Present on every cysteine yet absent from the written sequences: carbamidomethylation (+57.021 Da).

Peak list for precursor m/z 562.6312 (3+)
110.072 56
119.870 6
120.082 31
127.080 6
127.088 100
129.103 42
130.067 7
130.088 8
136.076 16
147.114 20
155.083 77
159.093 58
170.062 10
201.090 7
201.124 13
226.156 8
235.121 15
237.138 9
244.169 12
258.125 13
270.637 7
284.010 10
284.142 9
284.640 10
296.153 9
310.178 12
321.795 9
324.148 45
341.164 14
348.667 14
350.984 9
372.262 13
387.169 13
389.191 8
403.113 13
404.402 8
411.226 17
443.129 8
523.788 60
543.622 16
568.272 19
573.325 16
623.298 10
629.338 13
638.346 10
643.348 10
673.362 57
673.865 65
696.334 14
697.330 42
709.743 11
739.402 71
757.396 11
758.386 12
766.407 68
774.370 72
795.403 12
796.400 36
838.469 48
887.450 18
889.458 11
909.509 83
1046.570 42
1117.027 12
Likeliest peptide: GPWAEVHAVSLQTYK (secure)
Elemental formula: C78H116N20O22 | Monoisotopic mass: 1684.8573 Da | Protein match: Receptor-type tyrosine-protein phosphatase U (PTPRU, Q92729) | Position in protein: 329-343 | Protein's organism: Homo sapiens | Precursor neutral mass: 1684.872 Da
Matched peaks: {"110.072": "imm H", "127.088": "a2", "129.103": "y1-H2O", "130.088": "y1-NH3", "136.076": "imm Y", "147.114": "y1", "155.083": "b2", "159.093": "imm W", "201.090": "int. AE", "201.124": "int. SL", "237.138": "int. VH", "258.125": "int. WA", "284.142": "int. PW", "310.178": "y2", "341.164": "b3", "387.169": "int. WAE", "389.191": "b7++", "411.226": "y3", "523.788": "y9++", "543.622": "y14+++", "573.325": "y10++", "629.338": "y11-NH3++", "673.362": "y12++", "673.865": "y12++ 13C", "739.402": "y6", "757.396": "y13-H2O++", "766.407": "y13++", "838.469": "y7", "909.509": "y8", "1046.570": "y9"}

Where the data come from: Origin (species): Homo sapiens. Enzyme used for proteolysis: trypsin. Acquired with HCD fragmentation.